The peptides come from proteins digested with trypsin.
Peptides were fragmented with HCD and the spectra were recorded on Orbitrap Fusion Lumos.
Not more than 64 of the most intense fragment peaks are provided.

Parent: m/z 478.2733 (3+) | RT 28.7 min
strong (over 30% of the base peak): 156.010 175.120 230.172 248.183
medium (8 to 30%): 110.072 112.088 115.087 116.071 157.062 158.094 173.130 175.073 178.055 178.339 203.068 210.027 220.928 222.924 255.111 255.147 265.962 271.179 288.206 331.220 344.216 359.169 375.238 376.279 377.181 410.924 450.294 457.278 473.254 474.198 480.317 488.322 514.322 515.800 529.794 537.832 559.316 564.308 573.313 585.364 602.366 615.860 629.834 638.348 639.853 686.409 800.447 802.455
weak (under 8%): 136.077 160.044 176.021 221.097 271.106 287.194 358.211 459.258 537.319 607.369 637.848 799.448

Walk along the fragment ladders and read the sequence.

Precursor m/z 478.2733 at 3+ works out to 1431.798 Da neutral mass.

y ions: C-terminus first, starting mass water plus a proton (19.018):
y1 175.120: +156.102 = R
y2 288.206: +113.086 = L/I
y3 375.238: +87.032 = S
y4 488.322: +113.084 = L/I
y5 602.366: +114.044 = N
The last y ion falls 830.44 short of MH+, which corresponds to a gap, not read here

b series read N-terminus first; origin at a proton (1.007):
b2 203.068: +202.061 = a mass that would fit A + M, or D + S
b3 359.169: +156.101 = R
b4 474.198: +115.029 = D

The complement of y 602.366 lies 357.25 from b 474.198: K(+229.16)

From these steps alone: [202.061]RDK[+229.1629]NLSLR. Each L may be isoleucine.

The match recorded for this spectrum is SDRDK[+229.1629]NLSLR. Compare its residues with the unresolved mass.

202.061: SD, 202.059 by calculation
Calculated mass 1431.800 Da; observed 1431.798 Da.

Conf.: 0.99
Annotation: 112.088 immonium R-NH3 | 158.094 y1-NH3 | 175.073 a2 | 175.120 y1 | 203.068 b2 | 230.172 whole tag | 271.179 y2-NH3 | 288.206 y2 | 358.211 y3-NH3 | 359.169 b3 | 375.238 y3 | 410.924 y8^3 | 473.254 b6^2 | 474.198 b4 | 480.317 y6^2 | 488.322 y4 | 529.794 b7^2 | 537.832 y7^2 | 564.308 b8-H2O^2 | 573.313 b8^2 | 602.366 y5 | 607.369 y8-NH3^2